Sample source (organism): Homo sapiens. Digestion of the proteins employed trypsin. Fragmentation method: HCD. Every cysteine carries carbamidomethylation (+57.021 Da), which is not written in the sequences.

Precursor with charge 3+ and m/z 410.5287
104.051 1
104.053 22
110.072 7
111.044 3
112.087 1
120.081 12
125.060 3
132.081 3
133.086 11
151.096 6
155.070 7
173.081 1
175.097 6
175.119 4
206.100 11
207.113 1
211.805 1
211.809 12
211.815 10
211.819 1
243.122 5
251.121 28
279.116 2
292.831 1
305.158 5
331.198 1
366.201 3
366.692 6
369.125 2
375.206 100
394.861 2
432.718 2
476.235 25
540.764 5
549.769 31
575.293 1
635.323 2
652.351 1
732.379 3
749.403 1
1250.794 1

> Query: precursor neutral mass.
The m/z less the proton mass (1.00728), all multiplied by 3, is 1228.564 Da.

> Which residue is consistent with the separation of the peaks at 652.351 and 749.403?
With a residue mass of 97.053, proline (P) matches the gap of 97.052.

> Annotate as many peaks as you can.
375.206 y6^2 | 549.769 y9^2 | 251.121 a2 | 476.235 y8^2 | 104.053 Imm-M | 120.081 Imm-F | 366.692 y6-17^2 | 540.764 y9-18^2 | 175.119 y1 | 366.201 y6-18^2 | 732.379 y6-17 | 432.718 y7^2 | 279.116 b2 | 635.323 y5-17 | 749.403 y6 | 575.293 PSSFR internal | 652.351 y5 | 112.087 Imm-R-17

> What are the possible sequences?
  MFSDPSSFRR, 0.99

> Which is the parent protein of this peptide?
Zinc finger protein 668 (ZNF668, Q96K58), residues 288 to 297.